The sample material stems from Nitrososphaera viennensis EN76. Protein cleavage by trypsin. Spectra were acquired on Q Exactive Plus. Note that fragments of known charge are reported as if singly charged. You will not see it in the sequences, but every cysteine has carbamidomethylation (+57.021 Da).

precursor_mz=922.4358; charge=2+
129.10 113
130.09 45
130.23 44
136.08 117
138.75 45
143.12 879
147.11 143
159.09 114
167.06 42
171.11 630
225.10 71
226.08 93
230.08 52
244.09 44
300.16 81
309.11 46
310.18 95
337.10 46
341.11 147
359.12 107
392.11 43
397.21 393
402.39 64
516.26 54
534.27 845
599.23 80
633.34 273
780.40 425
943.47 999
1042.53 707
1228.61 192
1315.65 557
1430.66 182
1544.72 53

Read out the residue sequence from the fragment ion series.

Precursor m/z 922.4358, charge 2+, neutral mass 1842.857 Da.

Reading from the C-terminal end, the y series starts at water plus a proton (19.018):
y1 147.11: +128.09 = K
y2 310.18: +163.07 = Y
y3 397.21: +87.03 = S
y4 534.27: +137.06 = H
y5 633.34: +99.07 = V
y6 780.40: +147.06 = F
y7 943.47: +163.07 = Y
y8 1042.53: +99.06 = V
y9 1228.61: +186.08 = W
y10 1315.65: +87.04 = S
y11 1430.66: +115.01 = D
y12 1544.72: +114.06 = N
Between the last y ion and the whole peptide (MH+): 299.14 = a gap (could be L/I + W, in either order)

b series, N-terminal end first, starting from the mass of a proton (1.007):
b2 171.11: +170.10 = a gap (could be A + V, or G + L/I, in either order)
b3 300.16: +129.05 = E

Together the steps give [170.10]ENDSWVYFVHSYK, with each open stretch written as its mass.

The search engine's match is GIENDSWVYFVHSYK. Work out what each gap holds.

GI weighs 170.106, for the gap of 170.10.
Its calculated mass is 1842.858 Da, and the precursor gives 1842.857.

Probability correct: 99%
Assignments: y(1)-H2O 129.10, y(1)-NH3 130.09, Y immonium 136.08, a(2) 143.12, y(1) 147.11, W immonium 159.09, b(2) 171.11, int HS 225.10, int EN-H2O 226.08, int ND 230.08, int EN 244.09, b(3) 300.16, y(2) 310.18, int END-H2O 341.11, int END 359.12, y(3) 397.21, y(4)-H2O 516.26, y(4) 534.27, b(6)-NH3 599.23, y(5) 633.34, y(6) 780.40, y(7) 943.47, y(8) 1042.53, y(9) 1228.61, y(10) 1315.65, y(11) 1430.66, y(12) 1544.72